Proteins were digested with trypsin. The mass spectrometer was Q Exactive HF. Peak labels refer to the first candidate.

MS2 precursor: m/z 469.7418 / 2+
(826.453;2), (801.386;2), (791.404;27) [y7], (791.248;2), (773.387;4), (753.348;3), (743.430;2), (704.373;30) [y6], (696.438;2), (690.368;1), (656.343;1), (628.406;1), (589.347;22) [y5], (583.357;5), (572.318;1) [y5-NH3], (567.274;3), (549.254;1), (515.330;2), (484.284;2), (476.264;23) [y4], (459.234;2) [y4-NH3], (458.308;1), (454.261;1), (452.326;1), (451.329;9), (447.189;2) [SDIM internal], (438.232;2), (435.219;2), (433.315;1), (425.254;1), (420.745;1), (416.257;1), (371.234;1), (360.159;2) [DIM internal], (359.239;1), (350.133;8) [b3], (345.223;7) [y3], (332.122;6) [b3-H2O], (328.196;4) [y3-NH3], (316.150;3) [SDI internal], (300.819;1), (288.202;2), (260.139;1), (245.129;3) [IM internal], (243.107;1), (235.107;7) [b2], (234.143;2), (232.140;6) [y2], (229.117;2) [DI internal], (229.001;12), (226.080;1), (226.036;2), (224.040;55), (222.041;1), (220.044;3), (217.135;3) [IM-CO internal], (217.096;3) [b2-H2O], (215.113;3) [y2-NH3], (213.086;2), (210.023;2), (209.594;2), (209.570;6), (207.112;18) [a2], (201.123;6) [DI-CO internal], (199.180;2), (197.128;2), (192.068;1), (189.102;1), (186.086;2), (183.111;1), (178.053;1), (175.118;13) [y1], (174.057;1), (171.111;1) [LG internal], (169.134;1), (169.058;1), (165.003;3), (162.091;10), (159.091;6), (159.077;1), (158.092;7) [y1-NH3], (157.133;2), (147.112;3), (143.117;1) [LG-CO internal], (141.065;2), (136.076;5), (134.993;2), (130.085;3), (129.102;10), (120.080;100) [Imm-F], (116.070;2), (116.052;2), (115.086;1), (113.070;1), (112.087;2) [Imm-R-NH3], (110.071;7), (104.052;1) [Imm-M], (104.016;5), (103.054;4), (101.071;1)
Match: FSDIMLGR
Confidence: 99%
Modifications: none; Calculated monoisotopic mass: 937.4691 Da; Mass error: -0.1 ppm; Intensity explained: 58%; Bonds covered: 7 of 7; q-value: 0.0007; Measured neutral mass: 937.469 Da; Stretches of unproven order: none